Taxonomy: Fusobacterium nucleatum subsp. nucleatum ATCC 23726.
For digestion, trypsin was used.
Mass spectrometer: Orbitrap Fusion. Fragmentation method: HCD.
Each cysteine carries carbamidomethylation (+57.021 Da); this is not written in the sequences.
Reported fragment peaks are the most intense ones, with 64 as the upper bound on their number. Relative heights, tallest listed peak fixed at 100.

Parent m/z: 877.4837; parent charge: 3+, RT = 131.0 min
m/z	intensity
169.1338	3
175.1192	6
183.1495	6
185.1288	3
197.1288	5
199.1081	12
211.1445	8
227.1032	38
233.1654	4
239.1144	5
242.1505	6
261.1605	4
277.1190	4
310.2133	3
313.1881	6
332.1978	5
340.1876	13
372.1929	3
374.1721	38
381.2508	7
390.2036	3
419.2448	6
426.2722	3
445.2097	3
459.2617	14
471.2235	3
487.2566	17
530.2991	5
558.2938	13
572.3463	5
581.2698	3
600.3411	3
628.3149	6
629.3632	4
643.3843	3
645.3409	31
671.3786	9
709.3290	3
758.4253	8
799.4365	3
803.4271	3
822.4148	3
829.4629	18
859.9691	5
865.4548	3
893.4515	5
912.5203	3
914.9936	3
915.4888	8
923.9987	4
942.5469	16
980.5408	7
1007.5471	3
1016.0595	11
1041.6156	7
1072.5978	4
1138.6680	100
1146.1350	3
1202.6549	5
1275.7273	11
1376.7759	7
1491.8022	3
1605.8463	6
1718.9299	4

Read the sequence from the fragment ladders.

The precursor, m/z 877.4837 with charge state 3+, has neutral mass 2629.429 Da.

y series (read from the C-terminus; start 19.018, water plus a proton):
y1 175.1192: +156.1014 = R
y3 419.2448: +244.1256 = perhaps F + P, or L/I + M (order unknown)
y5 645.3409: +226.0961 = perhaps E + P (order unknown)
y6 758.4253: +113.0844 = L/I
y7 829.4629: +71.0376 = A
y8 942.5469: +113.0840 = L/I
y9 1041.6156: +99.0687 = V
y10 1138.6680: +97.0524 = P
y11 1275.7273: +137.0593 = H
y12 1376.7759: +101.0486 = T
y13 1491.8022: +115.0263 = D
y14 1605.8463: +114.0441 = N
y15 1718.9299: +113.0836 = L/I
MH+ exceeds the last y ion by 911.51, corresponding to a gap, left open

The b series is read from the N-terminus and starts from a proton (1.007):
b2 211.1445: +210.1372 = perhaps L/I + P (order unknown)
b3 340.1876: +129.0431 = E
b4 487.2566: +147.0690 = F
b5 600.3411: +113.0845 = L/I
b6 671.3786: +71.0375 = A
b8 912.5203: +241.1417 = perhaps L/I + Q (order unknown)

Putting the steps together: {210.1372}EFLA{241.1417}LNDTHPVLAL{226.0961}{244.1256}R. This is not a full sequence. L is written for L/I.

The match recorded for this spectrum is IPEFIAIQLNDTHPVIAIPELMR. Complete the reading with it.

IP weighs 210.137, for the gap of 210.1372.
IQ weighs 241.143, for the gap of 241.1417.
PE weighs 226.095, for the gap of 226.0961.
LM weighs 244.125, for the gap of 244.1256.
Its calculated mass is 2629.430 Da, and the precursor gives 2629.429.

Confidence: near certain
Fragment ions: [(169.13, "internal PV-28"), (175.12, "y(1)"), (183.15, "a(2)"), (185.13, "internal IA"), (197.13, "internal PV"), (199.11, "internal PE-28"), (211.14, "b(2)"), (227.10, "internal PE"), (233.17, "internal FI-28"), (239.11, "internal TH"), (242.15, "internal IQ"), (261.16, "internal FI"), (277.12, "internal EF"), (310.21, "internal PVI"), (313.19, "internal AIQ"), (332.20, "internal FIA"), (340.19, "b(3)"), (372.19, "internal EFI-18"), (374.17, "internal PEF"), (381.25, "internal PVIA"), (390.20, "internal EFI"), (419.24, "y(3)"), (426.27, "internal IAIQ"), (459.26, "a(4)"), (471.22, "internal QLND"), (487.26, "b(4)"), (558.29, "internal PEFIA"), (572.35, "a(5)"), (600.34, "b(5)"), (628.31, "y(5)-17"), (629.36, "y(11)-18^2"), (643.38, "a(6)"), (645.34, "y(5)"), (671.38, "b(6)"), (758.43, "y(6)"), (803.43, "y(14)^2"), (829.46, "y(7)"), (859.97, "y(15)^2"), (912.52, "b(8)"), (914.99, "y(16)-18^2"), (915.49, "y(16)-17^2"), (924.00, "y(16)^2"), (942.55, "y(8)"), (980.54, "y(17)^2"), (1007.55, "y(18)-17^2"), (1016.06, "y(18)^2"), (1041.62, "y(9)"), (1072.60, "y(19)^2"), (1138.67, "y(10)"), (1146.14, "y(20)^2"), (1275.73, "y(11)"), (1376.78, "y(12)"), (1491.80, "y(13)"), (1605.85, "y(14)"), (1718.93, "y(15)")]